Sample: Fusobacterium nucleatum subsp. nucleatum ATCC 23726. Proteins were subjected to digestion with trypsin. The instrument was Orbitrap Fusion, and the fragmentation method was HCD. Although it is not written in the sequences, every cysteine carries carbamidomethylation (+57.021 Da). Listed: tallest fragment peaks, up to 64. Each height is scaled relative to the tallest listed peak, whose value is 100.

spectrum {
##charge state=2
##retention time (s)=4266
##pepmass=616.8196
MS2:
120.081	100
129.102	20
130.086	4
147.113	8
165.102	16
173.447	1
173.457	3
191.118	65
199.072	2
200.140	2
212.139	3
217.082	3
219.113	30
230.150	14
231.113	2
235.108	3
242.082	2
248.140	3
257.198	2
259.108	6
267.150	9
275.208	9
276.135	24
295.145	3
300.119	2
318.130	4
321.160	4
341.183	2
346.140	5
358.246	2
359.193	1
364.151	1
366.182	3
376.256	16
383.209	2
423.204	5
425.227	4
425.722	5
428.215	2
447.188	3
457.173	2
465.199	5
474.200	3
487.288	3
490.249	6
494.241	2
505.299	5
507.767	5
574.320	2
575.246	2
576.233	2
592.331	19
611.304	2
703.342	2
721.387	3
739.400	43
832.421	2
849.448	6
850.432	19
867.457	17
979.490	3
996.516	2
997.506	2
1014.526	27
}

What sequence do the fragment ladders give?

The precursor sits at m/z 616.8196 with charge 2+, so the neutral mass is 1231.625 Da.

Stepping through the y ions from the C-terminus, beginning from water plus a proton (19.018):
y1 147.113: +128.095 = K
y2 275.208: +128.095 = K
y3 376.256: +101.048 = T
y4 505.299: +129.043 = E
y5 592.331: +87.032 = S
y6 739.400: +147.069 = F
y7 867.457: +128.057 = Q
y8 1014.526: +147.069 = F
Remaining mass between the last y ion and MH+: 218.11 = a gap consistent with A + F

For the b series, read from the N-terminus and start from a proton (1.007):
b2 219.113: +218.106 = a gap consistent with A + F
b3 366.182: +147.069 = F
b4 494.241: +128.059 = Q

These steps get as far as [218.106]FQFSETKK, leaving the gaps open.

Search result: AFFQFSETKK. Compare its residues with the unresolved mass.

218.106 = AF (calculated 218.106)
Its calculated mass is 1231.624 Da, and the precursor gives 1231.625.

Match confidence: confident, 99%
Fragment annotation:
120.08	imm F
191.12	a2
739.40	y6
219.11	b2
1014.53	y8
276.14	internal FQ
129.10	y1-H2O
592.33	y5
850.43	y7-NH3
867.46	y7
376.26	y3
230.15	internal TK
267.15	internal FF-CO
275.21	y2
147.11	y1
849.45	y7-H2O
423.20	internal FFQ
465.20	internal FSET
425.72	y7-NH3²⁺
346.14	internal FSE-H2O
507.77	y8²⁺
505.30	y4
130.09	y1-NH3
425.23	y7-H2O²⁺
318.13	internal SET
366.18	b3
217.08	internal SE
248.14	internal FQ-CO
487.29	y4-H2O
721.39	y6-H2O
212.14	internal TK-H2O
235.11	internal FS
295.15	internal FF
996.52	y8-H2O
257.20	y2-H2O
574.32	y5-H2O
358.25	y3-H2O
199.07	internal SE-H2O
341.18	internal ETK-H2O
494.24	b4
300.12	internal SET-H2O
997.51	y8-NH3
359.19	internal ETK
364.15	internal FSE